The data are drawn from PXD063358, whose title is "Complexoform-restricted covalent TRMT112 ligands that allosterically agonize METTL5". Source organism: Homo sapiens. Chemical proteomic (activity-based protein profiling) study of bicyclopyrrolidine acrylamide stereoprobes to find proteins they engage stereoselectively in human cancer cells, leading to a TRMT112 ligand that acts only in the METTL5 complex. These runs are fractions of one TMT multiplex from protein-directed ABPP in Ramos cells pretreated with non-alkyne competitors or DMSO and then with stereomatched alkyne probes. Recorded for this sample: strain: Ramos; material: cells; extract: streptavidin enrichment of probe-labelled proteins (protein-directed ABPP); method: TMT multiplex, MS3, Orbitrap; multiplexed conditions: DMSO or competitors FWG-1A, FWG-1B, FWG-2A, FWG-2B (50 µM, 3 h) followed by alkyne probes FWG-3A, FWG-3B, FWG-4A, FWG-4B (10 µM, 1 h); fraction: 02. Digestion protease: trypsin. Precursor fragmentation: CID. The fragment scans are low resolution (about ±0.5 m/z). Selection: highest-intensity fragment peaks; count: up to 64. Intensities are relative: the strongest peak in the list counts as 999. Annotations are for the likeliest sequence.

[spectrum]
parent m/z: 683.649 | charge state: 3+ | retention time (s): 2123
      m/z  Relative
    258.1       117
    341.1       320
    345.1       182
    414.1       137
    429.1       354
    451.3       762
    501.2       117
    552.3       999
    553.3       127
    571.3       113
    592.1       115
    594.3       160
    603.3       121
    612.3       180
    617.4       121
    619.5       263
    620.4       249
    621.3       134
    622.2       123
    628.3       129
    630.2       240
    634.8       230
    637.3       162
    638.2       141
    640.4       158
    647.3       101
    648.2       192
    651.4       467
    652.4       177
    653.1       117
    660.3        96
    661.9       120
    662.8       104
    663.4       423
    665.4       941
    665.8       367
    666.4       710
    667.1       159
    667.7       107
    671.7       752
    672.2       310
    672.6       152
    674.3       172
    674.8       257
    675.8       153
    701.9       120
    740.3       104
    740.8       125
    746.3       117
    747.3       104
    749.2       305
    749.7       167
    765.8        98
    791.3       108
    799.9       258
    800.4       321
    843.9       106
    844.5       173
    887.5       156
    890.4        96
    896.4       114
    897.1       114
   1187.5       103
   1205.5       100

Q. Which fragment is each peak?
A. 451.3 y1; 552.3 y2; 844.5 y4; 637.3 y8^2; 765.8 y10^2; 896.4 y13^2; 258.1 b3; 345.1 b4; 648.2 b7; 890.4 b9; 1205.5 b12; 603.3 b12^2; 749.2 b14^2; 799.9 b15^2; 414.1 b5-H2O; 630.2 b7-H2O; 594.3 b12-H2O^2; 740.3 b14-H2O^2; 553.3 y2 13C

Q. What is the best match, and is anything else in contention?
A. [Acetyl]-SGASSSEQNNNSYETK[TMTpro] - near certain, 99%

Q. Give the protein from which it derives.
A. 6-phosphofructo-2-kinase/fructose-2,6-bisphosphatase 2 (PFKFB2, O60825), residues 2 to 17.

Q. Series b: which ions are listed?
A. b3, b4, b7, b9, b12, b14 and b15.